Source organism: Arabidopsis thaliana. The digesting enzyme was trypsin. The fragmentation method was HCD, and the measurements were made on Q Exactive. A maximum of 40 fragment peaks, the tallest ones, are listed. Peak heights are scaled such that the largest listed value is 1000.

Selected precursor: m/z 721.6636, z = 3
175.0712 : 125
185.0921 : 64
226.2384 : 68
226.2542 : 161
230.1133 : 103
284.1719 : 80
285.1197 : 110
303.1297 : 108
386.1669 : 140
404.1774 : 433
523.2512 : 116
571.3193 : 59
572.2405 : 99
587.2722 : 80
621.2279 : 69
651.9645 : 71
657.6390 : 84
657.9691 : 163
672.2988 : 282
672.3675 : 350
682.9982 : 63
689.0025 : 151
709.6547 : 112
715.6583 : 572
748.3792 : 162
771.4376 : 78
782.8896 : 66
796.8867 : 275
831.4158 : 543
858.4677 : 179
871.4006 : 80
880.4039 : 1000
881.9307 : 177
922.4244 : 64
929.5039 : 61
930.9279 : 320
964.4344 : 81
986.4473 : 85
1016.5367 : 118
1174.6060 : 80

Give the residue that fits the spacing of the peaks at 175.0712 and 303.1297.
With a residue mass of 128.0586, glutamine (Q) matches the gap of 128.0585.

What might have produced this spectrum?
{"SSQTPS(+79.97)PSHSASASVTSSLHK": "95%"}

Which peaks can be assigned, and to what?
  175.0712 b2
  185.0921 int. PS
  230.1133 int. QT
  284.1719 y2
  285.1197 b3-H2O
  303.1297 b3
  386.1669 b4-H2O
  404.1774 b4
  571.3193 y5
  672.3675 y6
  689.0025 precursor-H3PO4(3+)
  715.6583 precursor-H2O(3+)
  748.3792 y15(2+)
  771.4376 y7
  782.8896 y16-H3PO4(2+)
  831.4158 y17-H3PO4(2+)
  858.4677 y8
  871.4006 y17-H2O(2+)
  880.4039 y17(2+)
  929.5039 y9
  930.9279 y18(2+)
  986.4473 y19-NH3(2+)
  1016.5367 y10
  1174.6060 y12